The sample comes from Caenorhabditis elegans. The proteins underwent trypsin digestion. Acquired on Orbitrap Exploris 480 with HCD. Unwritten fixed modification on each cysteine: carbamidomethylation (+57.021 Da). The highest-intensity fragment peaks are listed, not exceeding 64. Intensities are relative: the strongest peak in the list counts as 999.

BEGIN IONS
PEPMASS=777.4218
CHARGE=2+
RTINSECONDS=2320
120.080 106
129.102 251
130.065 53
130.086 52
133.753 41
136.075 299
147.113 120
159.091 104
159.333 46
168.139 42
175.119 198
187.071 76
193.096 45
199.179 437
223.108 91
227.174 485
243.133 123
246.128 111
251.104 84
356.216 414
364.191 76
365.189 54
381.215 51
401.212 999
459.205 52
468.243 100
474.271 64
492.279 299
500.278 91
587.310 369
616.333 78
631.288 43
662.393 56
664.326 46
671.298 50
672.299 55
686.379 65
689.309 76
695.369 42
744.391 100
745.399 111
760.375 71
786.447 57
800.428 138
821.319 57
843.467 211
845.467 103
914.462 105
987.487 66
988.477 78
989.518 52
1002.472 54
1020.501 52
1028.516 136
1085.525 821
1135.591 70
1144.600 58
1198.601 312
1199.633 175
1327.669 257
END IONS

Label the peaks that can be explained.
y1: 175.119
y3: 401.212
y4: 500.278
y5: 587.310
y6: 686.379
y7: 800.428
y8: 914.462
y9: 1028.516
y10: 1085.525
y11: 1198.601
y12: 1327.669
y12(2+): 664.326
b2: 227.174
b3: 356.216
b11-H2O: 1135.591
a2: 199.179
int LE: 243.133

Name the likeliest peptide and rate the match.
LLEIGNNNVSVPER
Confidence: 0.90

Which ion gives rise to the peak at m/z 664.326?
Identity of m/z 664.326: y12(2+) - the last 12 residues (EIGNNNVSVPER), charge 2+.

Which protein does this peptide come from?
Cell death protein 4 (ced-4, P30429), residues 484 to 497.